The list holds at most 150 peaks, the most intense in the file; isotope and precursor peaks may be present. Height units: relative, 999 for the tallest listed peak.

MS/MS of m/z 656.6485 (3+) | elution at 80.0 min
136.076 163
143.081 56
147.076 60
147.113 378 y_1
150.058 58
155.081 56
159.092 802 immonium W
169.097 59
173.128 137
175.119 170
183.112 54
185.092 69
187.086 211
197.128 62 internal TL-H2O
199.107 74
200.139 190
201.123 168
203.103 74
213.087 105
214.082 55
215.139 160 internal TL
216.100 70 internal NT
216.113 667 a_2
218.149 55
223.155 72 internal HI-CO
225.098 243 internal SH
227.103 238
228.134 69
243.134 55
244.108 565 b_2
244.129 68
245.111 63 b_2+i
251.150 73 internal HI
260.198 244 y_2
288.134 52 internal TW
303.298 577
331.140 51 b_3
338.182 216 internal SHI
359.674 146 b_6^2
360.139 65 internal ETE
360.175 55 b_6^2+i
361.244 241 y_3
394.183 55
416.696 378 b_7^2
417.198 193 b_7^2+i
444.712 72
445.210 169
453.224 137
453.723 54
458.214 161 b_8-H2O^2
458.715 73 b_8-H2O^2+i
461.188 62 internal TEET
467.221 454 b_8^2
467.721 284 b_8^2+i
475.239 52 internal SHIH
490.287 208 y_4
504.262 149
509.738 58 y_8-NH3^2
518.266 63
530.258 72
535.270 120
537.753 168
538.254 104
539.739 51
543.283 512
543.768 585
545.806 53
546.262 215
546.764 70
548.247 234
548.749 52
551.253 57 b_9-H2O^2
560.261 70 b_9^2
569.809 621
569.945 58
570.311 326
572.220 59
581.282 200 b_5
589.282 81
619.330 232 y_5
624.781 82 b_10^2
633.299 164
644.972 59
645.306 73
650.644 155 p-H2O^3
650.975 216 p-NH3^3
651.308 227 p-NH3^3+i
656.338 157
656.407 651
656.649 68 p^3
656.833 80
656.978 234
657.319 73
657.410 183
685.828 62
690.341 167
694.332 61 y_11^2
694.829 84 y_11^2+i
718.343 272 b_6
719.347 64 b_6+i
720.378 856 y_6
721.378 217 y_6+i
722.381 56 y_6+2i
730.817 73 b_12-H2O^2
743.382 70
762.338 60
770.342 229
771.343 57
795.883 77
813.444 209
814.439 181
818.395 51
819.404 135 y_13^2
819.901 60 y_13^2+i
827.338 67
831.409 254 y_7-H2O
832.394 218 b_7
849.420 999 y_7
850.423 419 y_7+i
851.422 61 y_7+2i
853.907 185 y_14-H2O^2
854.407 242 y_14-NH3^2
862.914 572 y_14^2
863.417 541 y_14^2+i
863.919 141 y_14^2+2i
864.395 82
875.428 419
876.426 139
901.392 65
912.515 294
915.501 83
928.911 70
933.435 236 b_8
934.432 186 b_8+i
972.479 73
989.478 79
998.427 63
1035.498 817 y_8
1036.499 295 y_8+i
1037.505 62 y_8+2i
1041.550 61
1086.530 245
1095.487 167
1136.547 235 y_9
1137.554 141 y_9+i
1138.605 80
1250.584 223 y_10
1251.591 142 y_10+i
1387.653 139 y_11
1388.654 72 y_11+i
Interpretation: GWSHIHNTWETEETLK [0.99]
Modified residues: none | Error: +3.2 ppm | Intensity explained: 57% | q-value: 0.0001 | Protein match: Chromodomain-helicase-DNA-binding protein 1 (Chd1, P40201) | Order taken from the database: G1-W2, H4-I5

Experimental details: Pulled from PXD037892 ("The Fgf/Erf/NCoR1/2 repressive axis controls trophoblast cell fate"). This sample is of Mus musculus origin. The sample: strain: TSGFP trophoblast stem cell line; material: trophoblast stem cells; genotype: Tbl1x-3xFlag overexpression; treatment: PD0325901; dose: 3 µM; extract: anti-FLAG co-immunoprecipitation of nuclear extract, on-bead digest; method: Q Exactive HF. enzyme=trypsin. Fragmented using HCD.